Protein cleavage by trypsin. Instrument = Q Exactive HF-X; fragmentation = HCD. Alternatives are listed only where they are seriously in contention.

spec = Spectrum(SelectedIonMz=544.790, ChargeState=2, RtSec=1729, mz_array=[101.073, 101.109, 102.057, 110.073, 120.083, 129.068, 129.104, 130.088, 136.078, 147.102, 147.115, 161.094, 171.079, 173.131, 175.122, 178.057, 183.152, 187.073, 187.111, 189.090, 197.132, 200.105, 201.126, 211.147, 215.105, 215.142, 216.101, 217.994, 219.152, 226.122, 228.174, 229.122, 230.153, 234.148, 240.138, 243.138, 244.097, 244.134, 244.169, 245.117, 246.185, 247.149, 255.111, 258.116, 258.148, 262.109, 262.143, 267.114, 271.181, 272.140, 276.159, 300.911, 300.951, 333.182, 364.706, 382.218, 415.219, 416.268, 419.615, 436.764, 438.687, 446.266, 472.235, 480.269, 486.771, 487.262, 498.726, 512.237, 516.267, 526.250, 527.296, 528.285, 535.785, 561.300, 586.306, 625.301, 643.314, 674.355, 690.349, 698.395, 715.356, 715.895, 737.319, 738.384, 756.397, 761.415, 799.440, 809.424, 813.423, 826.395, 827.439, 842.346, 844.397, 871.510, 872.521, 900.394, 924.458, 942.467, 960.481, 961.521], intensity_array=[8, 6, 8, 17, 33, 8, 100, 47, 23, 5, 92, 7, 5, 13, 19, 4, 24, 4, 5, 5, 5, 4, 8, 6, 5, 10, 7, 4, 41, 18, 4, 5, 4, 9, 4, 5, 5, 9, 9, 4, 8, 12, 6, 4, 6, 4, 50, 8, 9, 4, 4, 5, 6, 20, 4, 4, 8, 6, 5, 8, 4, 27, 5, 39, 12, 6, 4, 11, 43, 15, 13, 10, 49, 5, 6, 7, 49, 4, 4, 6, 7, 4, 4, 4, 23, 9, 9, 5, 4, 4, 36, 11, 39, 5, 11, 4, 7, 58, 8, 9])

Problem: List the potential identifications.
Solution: ELREDIADK (prob. 0.99)

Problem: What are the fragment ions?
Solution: 101.109 (K immonium), 102.057 (a1), 129.104 (y1-H2O), 130.088 (y1-NH3), 147.115 (y1), 187.073 (int(AD)), 201.126 (int(DI-CO)), 215.142 (a2), 229.122 (int(DI)), 243.138 (b2), 244.134 (y2-H2O), 245.117 (y2-NH3), 262.143 (y2), 333.182 (y3), 382.218 (b3-NH3), 446.266 (y4), 480.269 (y8^2), 528.285 (b4), 535.785 (parent-H2O^2), 561.300 (y5), 625.301 (b5-H2O), 643.314 (b5), 738.384 (b6-H2O), 756.397 (b6), 799.440 (a7), 809.424 (b7-H2O), 827.439 (b7), 924.458 (b8-H2O), 942.467 (b8)